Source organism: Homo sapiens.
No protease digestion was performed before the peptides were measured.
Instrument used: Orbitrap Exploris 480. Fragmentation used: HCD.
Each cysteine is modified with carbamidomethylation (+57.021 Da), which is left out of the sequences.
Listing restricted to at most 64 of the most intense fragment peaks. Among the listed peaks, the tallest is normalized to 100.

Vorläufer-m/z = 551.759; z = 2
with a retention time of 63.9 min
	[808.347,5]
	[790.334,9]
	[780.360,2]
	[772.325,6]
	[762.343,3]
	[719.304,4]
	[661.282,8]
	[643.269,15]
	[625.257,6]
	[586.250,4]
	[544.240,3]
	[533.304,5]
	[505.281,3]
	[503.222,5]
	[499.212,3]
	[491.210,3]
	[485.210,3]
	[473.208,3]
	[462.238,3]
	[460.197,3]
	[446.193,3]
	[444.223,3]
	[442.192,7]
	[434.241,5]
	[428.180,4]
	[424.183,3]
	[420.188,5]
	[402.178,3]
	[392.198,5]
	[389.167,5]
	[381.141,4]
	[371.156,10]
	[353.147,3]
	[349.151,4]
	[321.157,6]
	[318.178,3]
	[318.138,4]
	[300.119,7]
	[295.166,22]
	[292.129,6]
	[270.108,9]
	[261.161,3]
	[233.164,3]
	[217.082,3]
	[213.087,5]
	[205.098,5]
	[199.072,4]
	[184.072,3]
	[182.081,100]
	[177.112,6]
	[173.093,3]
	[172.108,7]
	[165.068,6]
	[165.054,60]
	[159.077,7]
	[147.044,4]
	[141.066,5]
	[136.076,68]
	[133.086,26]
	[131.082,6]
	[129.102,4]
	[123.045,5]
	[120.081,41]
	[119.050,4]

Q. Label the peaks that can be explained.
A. 182.081 is y1; 136.076 is imm Y; 120.081 is imm F; 295.166 is y2; 643.269 is b8-18; 371.156 is b4-18; 790.334 is b9-18; 270.108 is b3-18; 661.282 is b8; 159.077 is b2; 442.192 is b5-18; 131.082 is a2; 292.129 is SGF internal; 141.066 is b2-18; 205.098 is GF internal; 808.347 is b9; 389.167 is b4; 349.151 is GSGF internal; 586.250 is b7-18; 199.072 is SE-18 internal; 499.212 is b6-18; 217.082 is SE internal; 233.164 is FL-28 internal; 261.161 is FL internal; 173.093 is TA internal

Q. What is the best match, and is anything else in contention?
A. ASETAGSGFLY
Reliability: 0.99

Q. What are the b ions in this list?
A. b2, b4, b8 and b9.

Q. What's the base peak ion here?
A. m/z 182.081 is assigned as y1, that is, the last residue (Y), charge 1+.